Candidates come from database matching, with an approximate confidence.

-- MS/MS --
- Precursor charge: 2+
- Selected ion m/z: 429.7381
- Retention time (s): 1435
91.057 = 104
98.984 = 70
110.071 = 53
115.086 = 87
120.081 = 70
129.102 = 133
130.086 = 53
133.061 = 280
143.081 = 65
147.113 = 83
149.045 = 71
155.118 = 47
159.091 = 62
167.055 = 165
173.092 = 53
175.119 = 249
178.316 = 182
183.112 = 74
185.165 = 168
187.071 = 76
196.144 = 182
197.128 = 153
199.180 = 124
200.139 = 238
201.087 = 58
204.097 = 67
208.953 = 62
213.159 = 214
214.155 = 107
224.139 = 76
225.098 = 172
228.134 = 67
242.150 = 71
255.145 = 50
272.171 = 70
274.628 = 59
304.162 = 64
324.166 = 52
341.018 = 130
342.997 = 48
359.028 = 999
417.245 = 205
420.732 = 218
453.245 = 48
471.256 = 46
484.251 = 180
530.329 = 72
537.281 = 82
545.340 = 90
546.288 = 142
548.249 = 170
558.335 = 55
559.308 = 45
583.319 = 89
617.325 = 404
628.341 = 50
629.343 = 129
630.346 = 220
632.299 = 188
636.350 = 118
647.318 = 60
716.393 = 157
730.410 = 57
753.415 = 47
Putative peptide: QLALEER [weak, 60%]; else QLAELER [very weak, 5%]; else QIAELER [very weak, 5%]
Measured neutral mass: 857.462 Da
Peaks accounted for (best match): [(175.12, "y1"), (304.16, "y2"), (546.29, "y4"), (617.33, "y5"), (730.41, "y6"), (242.15, "b2"), (224.14, "b2-H2O"), (214.16, "a2"), (420.73, "parent-H2O^2")]

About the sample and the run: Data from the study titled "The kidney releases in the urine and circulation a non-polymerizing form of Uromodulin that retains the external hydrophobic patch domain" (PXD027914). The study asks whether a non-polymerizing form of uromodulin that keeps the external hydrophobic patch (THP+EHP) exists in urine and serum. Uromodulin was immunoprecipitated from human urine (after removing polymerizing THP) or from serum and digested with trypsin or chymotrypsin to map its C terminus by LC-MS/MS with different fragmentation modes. Conditions of this sample: organism: Homo sapiens; method: Orbitrap Fusion Lumos, trypsin digest, EThcD. Peptides were produced with trypsin as the protease. MS2 fragmentation method: HCD.